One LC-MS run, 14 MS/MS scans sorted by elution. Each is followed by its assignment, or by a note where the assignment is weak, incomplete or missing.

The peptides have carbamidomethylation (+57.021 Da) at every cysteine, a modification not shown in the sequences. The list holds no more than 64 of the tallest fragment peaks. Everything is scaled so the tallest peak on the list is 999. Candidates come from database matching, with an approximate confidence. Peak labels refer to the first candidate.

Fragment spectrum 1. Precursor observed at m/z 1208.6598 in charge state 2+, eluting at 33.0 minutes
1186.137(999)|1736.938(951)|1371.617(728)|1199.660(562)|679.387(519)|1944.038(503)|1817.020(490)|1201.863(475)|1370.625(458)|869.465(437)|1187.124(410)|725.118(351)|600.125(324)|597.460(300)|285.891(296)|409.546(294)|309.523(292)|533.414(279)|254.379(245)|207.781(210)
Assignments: y18 1736.938, b7 679.387, b21 1944.038, p-NH3(2+) 1199.660
Peptide matches:
1) SAPPVARPPSTPSSSTPVGAVPVTR via the M+1 peak (possible, 60%)

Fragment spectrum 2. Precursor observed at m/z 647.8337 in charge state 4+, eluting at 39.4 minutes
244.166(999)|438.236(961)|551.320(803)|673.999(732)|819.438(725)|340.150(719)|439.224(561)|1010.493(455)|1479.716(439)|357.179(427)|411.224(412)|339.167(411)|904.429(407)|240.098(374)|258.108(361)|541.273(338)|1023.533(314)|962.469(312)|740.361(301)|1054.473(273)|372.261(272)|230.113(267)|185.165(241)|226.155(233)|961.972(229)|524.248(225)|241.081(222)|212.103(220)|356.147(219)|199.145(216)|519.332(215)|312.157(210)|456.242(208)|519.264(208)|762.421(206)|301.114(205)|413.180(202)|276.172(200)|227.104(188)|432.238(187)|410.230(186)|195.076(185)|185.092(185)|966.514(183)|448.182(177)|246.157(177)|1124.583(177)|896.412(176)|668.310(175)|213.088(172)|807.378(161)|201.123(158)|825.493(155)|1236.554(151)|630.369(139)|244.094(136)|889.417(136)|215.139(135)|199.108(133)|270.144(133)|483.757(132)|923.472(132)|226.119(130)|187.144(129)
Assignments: y2 +PK 244.166, y3 +K 372.261, y4 +F 519.332, y6 +DQ 762.421, y7 +G 819.438, y8 +F 966.514, y8(2+) 483.757, y9 +G 1023.533, y10 +T 1124.583, y13 +PEE 1479.716, y13(2+) 740.361, y17(2+) 961.972, y18(2+) +P 1010.493, y18(3+) 673.999, b2 +QE 258.108, b3 +V 357.179, b4 +V 456.242, y2-H2O 226.155, y5-NH3 630.369, b2-H2O 240.098, b2-NH3 241.081, b3-H2O 339.167, b3-NH3 340.150, b4-H2O 438.236, b4-NH3 439.224, b5-H2O 551.320, b18-H2O(2+) 962.469, a2 230.113, internal-PS 185.092, internal-PE-CO 199.108, internal-VV 199.145, internal-PE 227.104, internal-DQ 244.094, internal-FK 276.172, internal-GDQ 301.114, internal-PEE 356.147, internal-PSNN 413.180, internal-FGDQ 448.182, internal-PSNNK 541.273
Peptide matches:
1) QEVVIPSNNKPEETGFGDQFKPK (confident, 99%)
Bond coverage: 14 of 22

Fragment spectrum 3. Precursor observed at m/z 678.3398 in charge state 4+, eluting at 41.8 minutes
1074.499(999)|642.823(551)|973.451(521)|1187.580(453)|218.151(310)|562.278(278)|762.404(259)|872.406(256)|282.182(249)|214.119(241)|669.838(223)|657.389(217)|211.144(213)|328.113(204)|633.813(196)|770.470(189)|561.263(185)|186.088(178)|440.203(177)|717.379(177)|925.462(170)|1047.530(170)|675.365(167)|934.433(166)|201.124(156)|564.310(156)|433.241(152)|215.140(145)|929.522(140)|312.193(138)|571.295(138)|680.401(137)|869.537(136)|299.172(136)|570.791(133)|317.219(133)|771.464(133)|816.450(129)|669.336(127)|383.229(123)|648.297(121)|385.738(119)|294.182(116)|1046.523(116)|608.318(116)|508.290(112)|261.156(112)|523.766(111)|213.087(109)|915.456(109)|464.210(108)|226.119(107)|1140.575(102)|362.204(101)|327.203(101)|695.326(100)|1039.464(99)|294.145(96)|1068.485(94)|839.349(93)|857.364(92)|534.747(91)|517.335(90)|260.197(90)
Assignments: y2 +NK 261.156, y3 +T 362.204, y4 +A 433.241, y5 +E 562.278, y6 +L 675.365, y7 +S 762.404, y8 +Y 925.462, b6 657.389, b7 +I 770.470, b7(2+) 385.738, b8 +V 869.537
Peptide matches:
1) GIHHLVIVNASPDDEGEYSLEATNK via the M+2 peak (probable, 90%)
Bond coverage: 10 of 24

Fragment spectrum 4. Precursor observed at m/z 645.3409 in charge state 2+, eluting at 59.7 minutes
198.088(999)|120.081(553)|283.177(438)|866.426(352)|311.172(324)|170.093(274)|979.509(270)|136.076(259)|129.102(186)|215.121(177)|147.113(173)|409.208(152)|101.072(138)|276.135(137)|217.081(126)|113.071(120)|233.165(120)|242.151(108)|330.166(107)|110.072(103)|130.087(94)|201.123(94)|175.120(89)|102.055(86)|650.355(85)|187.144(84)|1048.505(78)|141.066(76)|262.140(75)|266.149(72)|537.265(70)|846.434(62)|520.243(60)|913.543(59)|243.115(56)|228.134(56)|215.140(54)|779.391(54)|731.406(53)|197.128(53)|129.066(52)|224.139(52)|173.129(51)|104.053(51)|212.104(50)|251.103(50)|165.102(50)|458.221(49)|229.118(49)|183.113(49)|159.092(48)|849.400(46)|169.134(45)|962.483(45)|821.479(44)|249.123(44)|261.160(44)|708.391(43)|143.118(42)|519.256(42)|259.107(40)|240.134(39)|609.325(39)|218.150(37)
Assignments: y1 +K 147.113, y2 +D 262.140, y3 +F 409.208, y4 +Q 537.265, y5 +L 650.355, y6 +E 779.391, y7 +S 866.426, y8 +I 979.509, b1 +[Delta:H(2)C(2)]-N 141.066, b2 +G 198.088, b3 +L 311.172, y1-H2O 129.102, y1-NH3 130.087, y4-H2O 519.256, y4-NH3 520.243, y7-NH3 849.400, y8-NH3 962.483, a1 113.071, a2 170.093, a3 283.177, internal-IS-CO 173.129, internal-IS-H2O 183.113, internal-IS 201.123, internal-SE 217.081, internal-LQ 242.151, internal-QF 276.135, internal-ISE 330.166, internal-SELQ 458.221, Q immonium 101.072, E immonium 102.055, F immonium 120.081
Peptide matches:
1) [Delta:H(2)C(2)]-NGLISELQFDK (probable, 90%)
Bond coverage: 10 of 10

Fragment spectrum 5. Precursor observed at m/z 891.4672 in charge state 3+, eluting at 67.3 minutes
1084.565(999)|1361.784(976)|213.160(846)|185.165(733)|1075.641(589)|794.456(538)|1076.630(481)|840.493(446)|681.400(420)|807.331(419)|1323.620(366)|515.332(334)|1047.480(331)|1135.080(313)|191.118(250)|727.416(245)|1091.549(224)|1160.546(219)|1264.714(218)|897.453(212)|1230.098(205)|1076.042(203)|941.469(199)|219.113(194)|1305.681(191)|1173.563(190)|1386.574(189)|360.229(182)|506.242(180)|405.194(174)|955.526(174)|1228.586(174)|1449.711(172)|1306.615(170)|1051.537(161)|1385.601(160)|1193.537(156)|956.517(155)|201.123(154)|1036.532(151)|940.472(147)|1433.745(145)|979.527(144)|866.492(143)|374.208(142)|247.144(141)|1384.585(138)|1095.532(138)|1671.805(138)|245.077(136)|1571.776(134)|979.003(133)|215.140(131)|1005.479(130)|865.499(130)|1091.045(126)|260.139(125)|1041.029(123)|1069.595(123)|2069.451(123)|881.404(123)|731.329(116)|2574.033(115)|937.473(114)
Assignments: y6 794.456, y7 +A 865.499, y9 +PI 1075.641, y11 +DD 1305.681, y12 +Q 1433.745, y18(2+) 1051.537, y20(2+) +DE 1173.563, y21(2+) +I 1230.098, b2 +IV 213.160, a2 185.165
Peptide matches:
1) IVIDETETVTHQDDPIAPVFYLR via the M+1 peak (probable, 90%)
Bond coverage: 8 of 22

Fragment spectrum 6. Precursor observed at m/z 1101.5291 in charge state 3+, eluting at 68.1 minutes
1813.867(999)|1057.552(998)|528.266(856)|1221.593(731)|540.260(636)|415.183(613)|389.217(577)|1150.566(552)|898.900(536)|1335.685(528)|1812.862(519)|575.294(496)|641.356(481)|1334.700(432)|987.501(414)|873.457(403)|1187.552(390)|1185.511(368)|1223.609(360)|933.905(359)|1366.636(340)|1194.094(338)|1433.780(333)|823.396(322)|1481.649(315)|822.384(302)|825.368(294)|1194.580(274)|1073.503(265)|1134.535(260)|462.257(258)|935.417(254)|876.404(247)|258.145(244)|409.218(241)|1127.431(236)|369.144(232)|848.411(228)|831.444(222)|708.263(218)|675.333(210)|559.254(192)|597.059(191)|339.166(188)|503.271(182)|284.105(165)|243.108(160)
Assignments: y3 +NQK 389.217, y4 +W 575.294, y7 +GQL 873.457, y8 +N 987.501, y9 +Y 1150.566, y10 +A 1221.593, y11 +L 1334.700, y12 +V 1433.780, b4 409.218, b5 +M 540.260, b7 +PW 823.396, b12 1366.636, b13 +D 1481.649, b17(2+) 933.905, y2-NH3 258.145, b10-H2O 1134.535, internal-MPW 415.183
Peptide matches:
1) SLAHMPWNQSDVDENAAVLAYNGQLWNQK via the M+3 peak (probable, 90%)
Bond coverage: 13 of 28

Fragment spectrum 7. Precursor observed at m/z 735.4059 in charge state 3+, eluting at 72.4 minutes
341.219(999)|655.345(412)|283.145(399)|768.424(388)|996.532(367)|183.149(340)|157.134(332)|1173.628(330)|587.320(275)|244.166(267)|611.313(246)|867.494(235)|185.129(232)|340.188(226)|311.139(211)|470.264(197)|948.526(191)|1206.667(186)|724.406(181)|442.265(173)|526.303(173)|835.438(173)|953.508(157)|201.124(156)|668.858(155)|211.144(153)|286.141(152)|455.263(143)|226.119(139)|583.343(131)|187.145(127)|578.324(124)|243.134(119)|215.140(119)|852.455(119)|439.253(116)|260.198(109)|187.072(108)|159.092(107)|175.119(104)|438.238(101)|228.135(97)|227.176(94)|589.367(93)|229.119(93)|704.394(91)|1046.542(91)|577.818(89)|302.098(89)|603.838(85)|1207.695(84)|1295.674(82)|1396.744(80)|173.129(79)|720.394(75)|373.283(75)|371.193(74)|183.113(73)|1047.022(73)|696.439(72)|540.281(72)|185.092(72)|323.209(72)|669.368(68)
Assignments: y2 +PK 244.166, y3 +P 341.219, y4 +N 455.263, y4(2+) 228.135, y5 +A 526.303, y6 +E 655.345, y7 +L 768.424, y8 +V 867.494, y9 +E 996.532, y11 +PI 1206.667, y11(2+) 603.838, b2 +AL 185.129, b4 +EG 371.193, b5 +V 470.264, b6 +L 583.343, b7 +L 696.439, y3-H2O 323.209, y4-NH3 438.238, a2 157.134, a5 442.265, internal-PI-CO 183.149, internal-EG 187.072, internal-LD-CO 201.124, internal-PI 211.144, internal-LE-CO 215.140, internal-LL 227.176, internal-LD 229.119, internal-LE 243.134, internal-EGV 286.141, internal-DGE 302.098, internal-EPI 340.188, internal-PIEV 439.253
Peptide matches:
1) ALEGVLLDGEPIEVLEANPPK via the M+1 peak (confident, 99%)
Bond coverage: 14 of 20

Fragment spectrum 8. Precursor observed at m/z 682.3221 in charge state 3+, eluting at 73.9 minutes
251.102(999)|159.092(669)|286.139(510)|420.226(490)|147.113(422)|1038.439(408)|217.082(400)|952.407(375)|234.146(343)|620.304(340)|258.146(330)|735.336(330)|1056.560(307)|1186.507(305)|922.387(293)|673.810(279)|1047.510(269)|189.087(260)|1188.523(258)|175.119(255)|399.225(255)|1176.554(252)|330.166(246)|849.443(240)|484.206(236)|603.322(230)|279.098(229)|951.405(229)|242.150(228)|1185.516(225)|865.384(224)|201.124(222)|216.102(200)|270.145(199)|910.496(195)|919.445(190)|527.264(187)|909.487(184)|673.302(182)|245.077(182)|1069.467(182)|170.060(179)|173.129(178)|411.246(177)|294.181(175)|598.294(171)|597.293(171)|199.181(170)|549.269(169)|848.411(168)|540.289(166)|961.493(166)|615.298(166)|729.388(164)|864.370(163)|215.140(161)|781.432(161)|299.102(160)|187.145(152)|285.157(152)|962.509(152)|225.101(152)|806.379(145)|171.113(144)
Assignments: y1 +R 175.119, y3 +HV 411.246, y4 +E 540.289, y6 +QI 781.432, y7 +Q 909.487, y8 +F 1056.560, b2 +DY 279.098, a2 251.102, y7 iso1 910.496
Peptide matches:
1) DYFMDNSLFQQIEHVR via the M+3 peak (likely, 75%)
2) DYFMDN[Deamidated]SLFQQIEHVR via the M+2 peak (unlikely, 10%)

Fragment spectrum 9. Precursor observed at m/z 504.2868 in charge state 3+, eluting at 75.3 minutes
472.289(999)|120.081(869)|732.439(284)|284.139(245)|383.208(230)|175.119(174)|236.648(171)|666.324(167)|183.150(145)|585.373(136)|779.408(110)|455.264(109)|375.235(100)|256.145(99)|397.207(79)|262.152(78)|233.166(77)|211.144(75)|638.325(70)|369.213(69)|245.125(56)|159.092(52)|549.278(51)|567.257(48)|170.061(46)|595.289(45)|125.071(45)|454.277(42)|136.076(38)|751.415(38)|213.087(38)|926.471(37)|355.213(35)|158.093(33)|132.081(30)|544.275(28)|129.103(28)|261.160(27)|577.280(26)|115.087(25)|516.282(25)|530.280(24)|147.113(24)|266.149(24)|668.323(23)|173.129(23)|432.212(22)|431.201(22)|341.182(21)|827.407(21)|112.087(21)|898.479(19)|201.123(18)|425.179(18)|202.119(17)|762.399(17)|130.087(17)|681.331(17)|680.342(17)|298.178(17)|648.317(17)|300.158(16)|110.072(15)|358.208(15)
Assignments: y1 +R 175.119, y2 +S 262.152, y3 +I 375.235, y4 +P 472.289, y4(2+) 236.648, y5 +I 585.373, y6 +F 732.439, b2 +PW 284.139, b3 +V 383.208, b5 +PD 595.289, b6 +A 666.324, b7 +I 779.408, b8 +F 926.471, y1-NH3 158.093, y2-NH3 245.125, y3-NH3 358.208, y4-H2O 454.277, y4-NH3 455.264, b5-H2O 577.280, b6-H2O 648.317, a2 256.145, a3 355.213, a7 751.415, a8 898.479, internal-IS-CO 173.129, internal-IP-CO 183.150, internal-IS 201.123, internal-IP 211.144, internal-PD 213.087, internal-IF-CO 233.166, internal-IF 261.160, internal-PIS 298.178, internal-DAI 300.158, internal-PDAI 397.207, internal-PDAIF 544.275, R-NH3 immonium 112.087, F immonium 120.081, W immonium 159.092
Peptide matches:
1) PWVPDAIFIPISR (confident, 99%)
Bond coverage: 10 of 12

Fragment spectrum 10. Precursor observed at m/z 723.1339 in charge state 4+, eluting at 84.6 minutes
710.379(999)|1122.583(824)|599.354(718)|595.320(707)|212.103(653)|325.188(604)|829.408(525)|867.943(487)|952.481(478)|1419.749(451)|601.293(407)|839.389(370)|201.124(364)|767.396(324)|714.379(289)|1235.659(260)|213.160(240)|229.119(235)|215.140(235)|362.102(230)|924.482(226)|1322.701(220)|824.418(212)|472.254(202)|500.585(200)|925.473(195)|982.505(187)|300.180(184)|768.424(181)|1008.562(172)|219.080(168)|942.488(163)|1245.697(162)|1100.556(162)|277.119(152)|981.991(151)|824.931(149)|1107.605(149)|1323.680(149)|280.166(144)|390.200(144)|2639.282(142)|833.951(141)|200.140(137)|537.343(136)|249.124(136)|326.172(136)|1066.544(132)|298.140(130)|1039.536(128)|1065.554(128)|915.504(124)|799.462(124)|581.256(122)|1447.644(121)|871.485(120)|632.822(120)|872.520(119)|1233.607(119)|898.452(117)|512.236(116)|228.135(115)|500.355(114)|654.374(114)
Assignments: y4 595.320, y6 +ED 839.389, y7 +L 952.481, y8 +L 1065.554, y9 +G 1122.583, y10 +L 1235.659, y11 +S 1322.701, y12 +P 1419.749, y12(2+) 710.379, y13(2+) +N 767.396, y14(2+) +N 824.418, y15(2+) +S 867.943, y16(2+) +L 924.482, y17(2+) +D 981.991, b2 +VL 213.160, b5 +PNL 537.343, internal-LPN 325.188, internal-LFE 390.200, internal-PNLF 472.254, internal-PNLFEL 714.379
Peptide matches:
1) VLPNLFELDLSNNPSLGLLEDYREK via the M+1 peak (confident, 99%)
Bond coverage: 15 of 24

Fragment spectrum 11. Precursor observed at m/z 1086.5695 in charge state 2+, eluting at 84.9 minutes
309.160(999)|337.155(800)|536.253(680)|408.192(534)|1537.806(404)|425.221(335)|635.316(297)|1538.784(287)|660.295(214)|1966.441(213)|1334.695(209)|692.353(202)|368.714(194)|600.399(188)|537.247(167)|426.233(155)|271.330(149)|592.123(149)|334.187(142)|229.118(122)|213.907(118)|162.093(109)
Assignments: y5 600.399, y13 1537.806, b2 +[Delta:H(2)C(2)]-YF 337.155, b3 +A 408.192, b4 +Q 536.253, b5 +V 635.316, b6 +G 692.353, a1 162.093, a2 309.160
Peptide matches:
1) [Delta:H(2)C(2)]-YFAQVGFSQQNFEQVILK (possible, 40%)

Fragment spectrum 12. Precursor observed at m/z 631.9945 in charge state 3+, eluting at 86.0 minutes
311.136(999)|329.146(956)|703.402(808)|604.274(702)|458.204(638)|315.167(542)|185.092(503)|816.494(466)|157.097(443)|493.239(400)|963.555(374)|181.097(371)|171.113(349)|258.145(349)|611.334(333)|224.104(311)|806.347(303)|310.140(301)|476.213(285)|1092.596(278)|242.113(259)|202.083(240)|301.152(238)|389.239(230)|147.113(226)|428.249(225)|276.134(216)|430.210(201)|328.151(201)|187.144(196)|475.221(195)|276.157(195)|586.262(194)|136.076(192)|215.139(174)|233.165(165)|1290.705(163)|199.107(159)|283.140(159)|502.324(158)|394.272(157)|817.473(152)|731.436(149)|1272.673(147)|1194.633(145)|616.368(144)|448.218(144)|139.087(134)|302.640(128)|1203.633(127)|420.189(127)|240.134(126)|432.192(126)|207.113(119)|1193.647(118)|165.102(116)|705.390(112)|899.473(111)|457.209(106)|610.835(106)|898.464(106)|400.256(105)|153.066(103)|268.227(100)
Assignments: y1 +K 147.113, y2 +E 276.157, y3 +L 389.239, y4 +L 502.324, y5 +N 616.368, y6 +S 703.402, y7 +L 816.494, y8 +F 963.555, y9 +E 1092.596, y10 +T 1193.647, y11 +P 1290.705, b2 +[Delta:H(2)C(2)]-AS 185.092, b3 +G 242.113, b4 +S 329.146, b5 +F 476.213, b6 +Q 604.274, y2-H2O 258.145, y11-H2O 1272.673, b3-H2O 224.104, b4-H2O 311.136, b5-H2O 458.204, b6-H2O 586.262, a2 157.097, a4 301.152, a5 448.218, internal-PT-CO 171.113, internal-PT-H2O 181.097, internal-PT 199.107, internal-SN 202.083, internal-FQ 276.134, internal-PTE-H2O 310.140, internal-LSN 315.167, internal-PTE 328.151, internal-GSFQ 420.189, internal-LSNL 428.249, internal-PTEF 475.221
Peptide matches:
1) [Delta:H(2)C(2)]-ASGSFQPTEFLSNLLEK (probable, 90%)
Bond coverage: 15 of 16

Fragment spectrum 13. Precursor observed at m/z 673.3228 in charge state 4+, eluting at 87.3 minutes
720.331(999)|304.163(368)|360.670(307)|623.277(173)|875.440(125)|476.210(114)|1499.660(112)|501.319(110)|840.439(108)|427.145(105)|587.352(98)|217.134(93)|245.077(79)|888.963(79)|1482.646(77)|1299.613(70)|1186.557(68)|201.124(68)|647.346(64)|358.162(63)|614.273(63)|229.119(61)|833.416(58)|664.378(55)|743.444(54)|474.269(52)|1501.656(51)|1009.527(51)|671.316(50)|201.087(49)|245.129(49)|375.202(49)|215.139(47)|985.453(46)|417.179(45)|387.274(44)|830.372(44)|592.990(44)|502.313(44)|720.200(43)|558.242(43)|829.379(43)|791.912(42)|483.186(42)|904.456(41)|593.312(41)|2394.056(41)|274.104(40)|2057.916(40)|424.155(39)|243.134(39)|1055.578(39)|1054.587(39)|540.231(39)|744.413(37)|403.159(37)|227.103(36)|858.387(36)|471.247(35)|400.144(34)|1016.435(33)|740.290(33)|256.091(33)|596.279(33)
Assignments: y2 +ER 304.163, y4 +GD 476.210, y5 +F 623.277, y6 +P 720.331, y6(2+) 360.670, y7 +I 833.416, y8 +A 904.456, b2 +EA 201.087, b5 +EDL 558.242, b14 1499.660, b4-H2O 427.145, b5-H2O 540.231, internal-DL-CO 201.124, internal-LE-CO 215.139, internal-PF-CO 217.134, internal-DL 229.119, internal-LE 243.134, internal-ED 245.077, internal-PF 245.129, internal-EDL 358.162, internal-PFGD 417.179, internal-EDLL 471.247
Peptide matches:
1) EAEDLLEYLGHGGDWVAIPFGDER via the M+2 peak (probable, 90%)
Bond coverage: 9 of 23

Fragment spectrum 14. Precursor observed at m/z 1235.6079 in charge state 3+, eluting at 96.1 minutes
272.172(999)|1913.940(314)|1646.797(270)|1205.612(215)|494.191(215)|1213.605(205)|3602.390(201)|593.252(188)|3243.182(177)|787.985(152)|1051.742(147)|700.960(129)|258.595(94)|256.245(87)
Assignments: y14 1646.797, y17 +PGI 1913.940, b4 494.191, b5 +V 593.252
Peptide matches:
1) DSYQVYFPLMTTMVLPGIAPMLQHSNVTEEYK via the M+2 peak (possible, 60%)

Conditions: Digested with trypsin. The data were collected using HCD fragmentation.